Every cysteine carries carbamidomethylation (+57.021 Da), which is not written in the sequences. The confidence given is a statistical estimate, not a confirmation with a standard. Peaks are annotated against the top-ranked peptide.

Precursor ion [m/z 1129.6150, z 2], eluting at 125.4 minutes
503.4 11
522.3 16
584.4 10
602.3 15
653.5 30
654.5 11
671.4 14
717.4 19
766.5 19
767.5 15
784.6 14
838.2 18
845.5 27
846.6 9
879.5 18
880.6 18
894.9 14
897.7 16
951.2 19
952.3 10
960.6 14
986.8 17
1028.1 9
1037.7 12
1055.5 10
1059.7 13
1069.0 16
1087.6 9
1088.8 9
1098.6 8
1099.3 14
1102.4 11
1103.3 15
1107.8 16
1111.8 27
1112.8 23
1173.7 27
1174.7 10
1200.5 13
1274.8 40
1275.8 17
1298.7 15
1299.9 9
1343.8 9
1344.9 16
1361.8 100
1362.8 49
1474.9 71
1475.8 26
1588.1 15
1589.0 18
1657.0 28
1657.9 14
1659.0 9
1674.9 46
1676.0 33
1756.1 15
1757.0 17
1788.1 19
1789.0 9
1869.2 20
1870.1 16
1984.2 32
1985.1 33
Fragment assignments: 503.4 [y5], 584.4 [b6], 602.3 [y6], 653.5 [b7-H2O], 671.4 [b7], 717.4 [y7], 766.5 [b8-H2O], 784.6 [b8], 838.2 [y16^2+], 845.5 [y8], 846.6 [y8 isotope], 894.9 [y17^2+], 897.7 [b9], 951.2 [y18^2+], 960.6 [y9], 986.8 [y19^2+], 1059.7 [y10], 1173.7 [y11], 1174.7 [y11 isotope], 1274.8 [y12], 1275.8 [y12 isotope], 1298.7 [b13], 1299.9 [b13 isotope], 1343.8 [y13-H2O], 1361.8 [y13], 1362.8 [y13 isotope], 1474.9 [y14], 1475.8 [y14 isotope], 1588.1 [y15], 1657.0 [b16], 1674.9 [y16], 1676.0 [y16 isotope], 1756.1 [b17], 1757.0 [b17 isotope], 1788.1 [y17], 1789.0 [y17 isotope], 1869.2 [b18], 1870.1 [b18 isotope], 1984.2 [b19], 1985.1 [b19 isotope]
Likeliest peptide: NATALISLLSTNVDKDVIDAGK (99%)
Mods: none
Mass error: -0.5 ppm
Bonds covered: 17 of 21
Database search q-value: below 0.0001
Protein match: Putative 2-hydroxyacid dehydrogenase SAV2305 (SAV2305, Q99RW8)
Neutral mass: 2257.215 Da

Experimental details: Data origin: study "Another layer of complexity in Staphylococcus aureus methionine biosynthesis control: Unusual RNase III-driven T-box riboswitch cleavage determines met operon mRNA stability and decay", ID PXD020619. Biological source: Staphylococcus aureus subsp. aureus str. Newman. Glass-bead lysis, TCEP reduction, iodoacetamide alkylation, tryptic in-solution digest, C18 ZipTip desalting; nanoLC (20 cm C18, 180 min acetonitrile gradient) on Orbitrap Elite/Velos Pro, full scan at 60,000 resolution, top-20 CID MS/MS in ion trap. Enzymatic digestion was performed using trypsin. Fragmentation method: CID. The fragment scans are low resolution (about ±0.5 m/z).